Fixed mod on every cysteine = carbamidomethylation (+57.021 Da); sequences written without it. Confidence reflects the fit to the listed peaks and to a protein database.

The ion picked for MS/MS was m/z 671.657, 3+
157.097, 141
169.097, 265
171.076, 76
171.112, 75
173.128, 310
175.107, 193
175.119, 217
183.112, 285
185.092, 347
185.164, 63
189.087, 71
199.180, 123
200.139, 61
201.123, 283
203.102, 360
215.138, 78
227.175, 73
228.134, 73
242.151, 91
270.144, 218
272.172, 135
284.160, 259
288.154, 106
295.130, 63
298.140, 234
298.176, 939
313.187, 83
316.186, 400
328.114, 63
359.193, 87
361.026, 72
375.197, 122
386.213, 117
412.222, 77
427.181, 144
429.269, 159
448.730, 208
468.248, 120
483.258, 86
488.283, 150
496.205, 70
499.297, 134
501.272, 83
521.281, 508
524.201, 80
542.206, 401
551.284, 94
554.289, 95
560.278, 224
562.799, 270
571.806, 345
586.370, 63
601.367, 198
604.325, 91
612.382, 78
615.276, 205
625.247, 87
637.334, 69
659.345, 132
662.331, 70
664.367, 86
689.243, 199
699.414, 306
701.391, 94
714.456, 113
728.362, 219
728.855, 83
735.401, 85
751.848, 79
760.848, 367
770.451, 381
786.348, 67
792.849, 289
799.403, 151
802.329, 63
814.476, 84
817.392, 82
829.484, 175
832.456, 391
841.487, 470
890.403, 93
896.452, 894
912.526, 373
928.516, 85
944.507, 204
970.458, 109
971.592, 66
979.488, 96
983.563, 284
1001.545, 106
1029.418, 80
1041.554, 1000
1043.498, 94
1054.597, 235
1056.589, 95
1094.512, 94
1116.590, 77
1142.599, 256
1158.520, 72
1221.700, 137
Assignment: TTILPAEEDM(ox)PAIM(ox)SSFK
Estimated probability: 99%
Chemical formula: C87H141N19O31S2
Neutral mass: 2011.949 Da
Order not fixed by the main ion series: P5-E8, S15-K18
Ion assignments: 175.107 -> a2 | 185.092 -> b2-H2O | 203.102 -> b2 | 298.140 -> int. PAE | 298.176 -> b3-H2O | 316.186 -> b3 | 427.181 -> int. PAEE | 429.269 -> b4 | 448.730 -> y8++ | 468.248 -> y4 | 542.206 -> int. PAEED | 551.284 -> y5-CH4SO | 615.276 -> y5 | 664.367 -> y6-CH4SO | 689.243 -> int. PAEEDM(ox) | 728.362 -> y6 | 735.401 -> y7-CH4SO | 760.848 -> y14-CH4SO++ | 792.849 -> y14++ | 799.403 -> y7 | 832.456 -> y8-CH4SO | 896.452 -> y8 | 970.458 -> b9 | 979.488 -> y9-CH4SO | 1043.498 -> y9 | 1094.512 -> y10-CH4SO | 1158.520 -> y10

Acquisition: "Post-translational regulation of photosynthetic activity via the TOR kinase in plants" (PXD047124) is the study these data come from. The biological material was derived from Nicotiana benthamiana. Recorded for this sample: material: leaf; treatment: biotin labelling; time: 2 h; extract: streptavidin enrichment of biotinylated proteins. Proteolysis was carried out with trypsin. Precursors were fragmented using HCD; instrument: Q Exactive.